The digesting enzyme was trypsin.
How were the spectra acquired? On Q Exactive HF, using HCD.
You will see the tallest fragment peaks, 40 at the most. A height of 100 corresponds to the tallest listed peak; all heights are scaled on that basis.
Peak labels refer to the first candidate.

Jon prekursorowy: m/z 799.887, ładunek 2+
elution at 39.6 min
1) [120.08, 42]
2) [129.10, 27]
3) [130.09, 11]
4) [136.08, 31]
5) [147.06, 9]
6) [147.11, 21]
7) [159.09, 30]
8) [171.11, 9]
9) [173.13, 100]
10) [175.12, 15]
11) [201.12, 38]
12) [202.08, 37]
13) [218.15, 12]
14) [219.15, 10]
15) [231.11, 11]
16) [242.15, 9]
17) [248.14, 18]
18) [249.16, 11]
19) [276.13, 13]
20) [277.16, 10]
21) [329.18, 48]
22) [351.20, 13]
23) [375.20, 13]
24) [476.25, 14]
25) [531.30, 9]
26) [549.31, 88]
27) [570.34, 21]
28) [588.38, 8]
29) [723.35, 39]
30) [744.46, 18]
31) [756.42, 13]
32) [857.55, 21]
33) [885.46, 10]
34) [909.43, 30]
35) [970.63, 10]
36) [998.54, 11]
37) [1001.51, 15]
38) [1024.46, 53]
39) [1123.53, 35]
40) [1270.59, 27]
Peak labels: 120.08 Imm-F, 129.10 y1-18, 130.09 y1-17, 147.11 y1, 159.09 Imm-W, 173.13 a2, 201.12 b2, 242.15 int. IQ, 248.14 int. QF-28, 276.13 int. QF, 277.16 y2-17, 329.18 b3, 351.20 y3, 375.20 int. QFV, 476.25 b4, 531.30 y5-18, 549.31 y5, 723.35 y6, 909.43 y7, 1024.46 y8, 1123.53 y9, 1270.59 y10
Rank 1: SIQFVDWC[Propionamide]PTGFK, probability 65% / SLQFVDWC[Propionamide]PTGFK, probability 25%
Mass alone cannot separate the I and L versions.
Measured neutral mass: 1597.759 Da